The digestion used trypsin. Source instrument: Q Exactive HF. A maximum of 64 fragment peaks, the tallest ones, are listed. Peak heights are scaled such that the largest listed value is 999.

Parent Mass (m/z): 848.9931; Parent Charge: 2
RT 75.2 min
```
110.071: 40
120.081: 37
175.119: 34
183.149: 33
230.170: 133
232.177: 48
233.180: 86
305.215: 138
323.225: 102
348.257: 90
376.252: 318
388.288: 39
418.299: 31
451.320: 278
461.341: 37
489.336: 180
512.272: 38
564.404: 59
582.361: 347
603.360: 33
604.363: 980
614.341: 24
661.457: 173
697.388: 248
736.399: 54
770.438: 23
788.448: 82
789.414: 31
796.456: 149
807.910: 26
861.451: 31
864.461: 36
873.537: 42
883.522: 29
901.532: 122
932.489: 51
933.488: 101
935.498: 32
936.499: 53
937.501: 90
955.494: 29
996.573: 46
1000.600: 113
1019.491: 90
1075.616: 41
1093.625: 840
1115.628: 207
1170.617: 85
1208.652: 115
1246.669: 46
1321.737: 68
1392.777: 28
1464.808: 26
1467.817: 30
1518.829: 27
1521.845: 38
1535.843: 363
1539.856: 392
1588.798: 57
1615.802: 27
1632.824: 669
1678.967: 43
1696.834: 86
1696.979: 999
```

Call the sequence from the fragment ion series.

The neutral mass calculated from the precursor m/z 848.9931 and charge 2+ is 1695.972 Da.

y series, read from the C-terminus, beginning at water plus a proton (19.018):
y1 451.320: +432.302 = K(+304.21)
y2 582.361: +131.041 = M
y3 697.388: +115.027 = D
y4 796.456: +99.068 = V
y6 996.573: +200.117 = tentatively L/I + S, or T + V, order unknown
y7 1093.625: +97.052 = P
y8 1208.652: +115.027 = D
y9 1321.737: +113.085 = L/I
Subtract the last y ion from the whole peptide (MH+): 375.24 = A with the terminal +304.21

b fragments, read from the N-terminus, starting with one proton (1.007):
b1 376.252: +375.245 = A with the terminal +304.21
b2 489.336: +113.084 = L/I
b3 604.363: +115.027 = D
b5 788.448: +184.085 = tentatively P + S, order unknown
b6 901.532: +113.084 = L/I
b7 1000.600: +99.068 = V
b8 1115.628: +115.028 = D
b9 1246.669: +131.041 = M
The last b ion falls 432.30 short of MH+ minus water, which corresponds to K(+304.21)

From b 788.448, y 996.573 and the neutral mass: 87.03 = S

Record: peptide [TMTpro]-AIDPSLVDMK[TMTpro], matched; mass 1695.973 Da, calculated. Note that the steps do not separate L from I.

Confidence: almost certain
Peaks accounted for: 451.320: y(1) +K[TMTpro] | 582.361: y(2) +M | 697.388: y(3) +D | 796.456: y(4) +V | 996.573: y(6) +SL | 1093.625: y(7) +P | 1208.652: y(8) +D | 1321.737: y(9) +I | 376.252: b(1) +[TMTpro]-A | 489.336: b(2) +I | 604.363: b(3) +D | 788.448: b(5) +PS | 901.532: b(6) +L | 1000.600: b(7) +V | 1115.628: b(8) +D | 1246.669: b(9) +M | 1075.616: y(7)-H2O | 770.438: b(5)-H2O | 883.522: b(6)-H2O | 348.257: a(1) | 461.341: a(2) | 873.537: a(6) | 1696.979: precursor | 512.272: internal PSLVD | 305.215: cleaved tag